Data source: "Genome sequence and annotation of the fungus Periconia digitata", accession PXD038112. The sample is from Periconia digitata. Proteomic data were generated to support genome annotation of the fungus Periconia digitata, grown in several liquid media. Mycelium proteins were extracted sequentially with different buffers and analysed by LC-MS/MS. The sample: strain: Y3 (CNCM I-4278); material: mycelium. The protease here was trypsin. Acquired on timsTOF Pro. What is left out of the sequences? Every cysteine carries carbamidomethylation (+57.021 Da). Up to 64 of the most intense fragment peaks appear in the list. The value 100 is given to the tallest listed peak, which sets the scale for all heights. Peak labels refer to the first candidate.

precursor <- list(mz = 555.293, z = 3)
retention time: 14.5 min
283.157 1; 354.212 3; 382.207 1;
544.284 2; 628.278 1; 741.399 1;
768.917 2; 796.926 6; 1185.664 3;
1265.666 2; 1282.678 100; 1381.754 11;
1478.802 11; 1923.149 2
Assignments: 1282.678 -> y11, 1381.754 -> y12, 1478.802 -> y13, 796.926 -> y15++, 382.207 -> b5, 1265.666 -> y11-NH3, 354.212 -> a5
Leading candidate: AGGPVPVTQSDRPNIR (fairly high)
Molecular formula: C70H118N24O23
Calculated monoisotopic mass: 1662.8802 Da
Bond coverage: 4 of 15
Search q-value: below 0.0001
Residues whose order the peaks leave open: P6-R16